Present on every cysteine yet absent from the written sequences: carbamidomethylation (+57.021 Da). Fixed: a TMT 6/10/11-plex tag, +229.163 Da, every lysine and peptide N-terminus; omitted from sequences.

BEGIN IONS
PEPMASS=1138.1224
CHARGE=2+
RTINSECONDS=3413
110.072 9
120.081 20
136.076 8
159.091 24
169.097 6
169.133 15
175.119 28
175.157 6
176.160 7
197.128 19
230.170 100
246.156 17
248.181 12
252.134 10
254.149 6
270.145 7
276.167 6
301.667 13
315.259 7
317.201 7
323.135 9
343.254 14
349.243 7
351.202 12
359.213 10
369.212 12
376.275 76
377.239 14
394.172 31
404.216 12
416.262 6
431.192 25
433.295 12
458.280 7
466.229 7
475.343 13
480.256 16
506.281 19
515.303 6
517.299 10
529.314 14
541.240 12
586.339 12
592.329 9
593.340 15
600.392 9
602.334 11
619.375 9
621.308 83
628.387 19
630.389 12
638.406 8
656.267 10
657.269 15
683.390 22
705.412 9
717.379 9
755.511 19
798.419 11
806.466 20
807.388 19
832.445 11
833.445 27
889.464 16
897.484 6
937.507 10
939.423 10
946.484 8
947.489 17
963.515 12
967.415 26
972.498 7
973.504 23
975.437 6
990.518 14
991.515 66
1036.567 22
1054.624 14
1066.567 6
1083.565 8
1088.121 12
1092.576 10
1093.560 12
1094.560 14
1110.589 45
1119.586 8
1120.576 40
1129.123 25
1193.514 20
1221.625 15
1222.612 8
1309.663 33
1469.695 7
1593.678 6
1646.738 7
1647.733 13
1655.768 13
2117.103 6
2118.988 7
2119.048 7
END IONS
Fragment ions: [(175.119, "y1"), (246.156, "y2"), (416.262, "y4"), (755.511, "y7"), (1054.624, "y10"), (343.254, "b1"), (586.339, "b3"), (717.379, "b4"), (889.464, "b6"), (946.484, "b7"), (1093.560, "b8"), (315.259, "a1"), (1129.123, "prec-H2O 2+"), (120.081, "Imm-F"), (230.170, "whole tag"), (1094.560, "b8 iso1")]
Suggested sequence: LNEMTAGFQPSDLIIVAAR, 0.90
Formula: C98[13C]4H168N25[15N]O30S
Share of listed intensity explained: 20%
Cleavages seen: 11 of 18
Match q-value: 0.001
Protein: Replicative DNA helicase (dnaB, A0A6M4XFF4)
Protein positions: 214-232
Taxon: Oceanidesulfovibrio marinus
Observed mass: 2274.230 Da
Order not shown by the fragments: N2-E3, T5-A6, P10-D12, V16-A17

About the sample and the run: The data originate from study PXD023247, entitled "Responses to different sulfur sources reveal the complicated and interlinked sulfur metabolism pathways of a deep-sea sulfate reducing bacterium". Species sampled: Oceanidesulfovibrio marinus. Experimental condition: run type: fraction series; strain: CS1; material: cells. Enzyme: trypsin. Fragmentation by HCD; spectra measured on Q Exactive Plus.